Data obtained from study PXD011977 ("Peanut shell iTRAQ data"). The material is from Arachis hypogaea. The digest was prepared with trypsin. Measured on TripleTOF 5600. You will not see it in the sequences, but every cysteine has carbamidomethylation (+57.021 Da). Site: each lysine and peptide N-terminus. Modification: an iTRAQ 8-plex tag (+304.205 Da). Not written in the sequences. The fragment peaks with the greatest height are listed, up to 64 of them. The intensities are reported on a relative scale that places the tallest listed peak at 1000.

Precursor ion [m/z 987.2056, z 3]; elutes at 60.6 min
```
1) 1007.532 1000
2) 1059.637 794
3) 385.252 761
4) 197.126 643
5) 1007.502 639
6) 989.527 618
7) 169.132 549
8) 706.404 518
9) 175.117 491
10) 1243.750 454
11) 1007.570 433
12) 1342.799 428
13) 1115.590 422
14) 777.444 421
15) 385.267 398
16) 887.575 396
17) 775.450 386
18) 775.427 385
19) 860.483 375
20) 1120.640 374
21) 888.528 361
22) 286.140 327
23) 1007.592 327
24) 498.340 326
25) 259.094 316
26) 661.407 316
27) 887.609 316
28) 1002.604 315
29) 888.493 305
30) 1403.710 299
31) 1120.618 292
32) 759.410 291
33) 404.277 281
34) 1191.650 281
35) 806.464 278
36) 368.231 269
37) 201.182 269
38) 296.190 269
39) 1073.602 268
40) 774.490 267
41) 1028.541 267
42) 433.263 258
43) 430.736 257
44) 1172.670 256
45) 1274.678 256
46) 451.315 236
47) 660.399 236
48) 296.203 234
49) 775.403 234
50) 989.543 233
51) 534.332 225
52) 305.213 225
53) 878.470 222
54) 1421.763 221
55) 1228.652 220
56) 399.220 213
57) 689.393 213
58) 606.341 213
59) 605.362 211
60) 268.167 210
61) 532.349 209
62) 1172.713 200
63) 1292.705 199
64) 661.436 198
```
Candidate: QTATATEIATEPVVALGDLIYIPLR [0.99]
Chemical formula: C127[13C]7H223N32[15N]O41; Calculated monoisotopic mass: 2958.6584 Da; Precursor mass error: -21.4 ppm; Explained intensity: 48%; Cleavages seen: 20 of 24; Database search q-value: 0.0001; Source protein: PWWP domain-containing protein (Ahy_A08g038535, A0A445BTQ9); Location: 16-40; Species: Arachis hypogaea; Residues the ladder does not order: T2-A3, T6-E7, P12-V13, P23-L24
Fragment assignments: 175.117 = y1 | 286.140 = internal LGD | 305.213 = cleaved tag | 368.231 = y3-NH3 | 385.252 = y3 | 433.263 = b1 | 498.340 = y4 | 605.362 = b3 | 661.407 = y5 | 706.404 = b4 | 774.490 = y6 | 777.444 = b5 | 860.483 = b6-H2O | 887.575 = y7 | 989.527 = b7-H2O | 1002.604 = y8 | 1007.532 = b7 | 1059.637 = y9 | 1120.618 = b8 | 1172.713 = y10 | 1191.650 = b9 | 1243.750 = y11 | 1274.678 = b10-H2O | 1292.705 = b10 | 1342.799 = y12 | 1403.710 = b11-H2O | 1421.763 = b11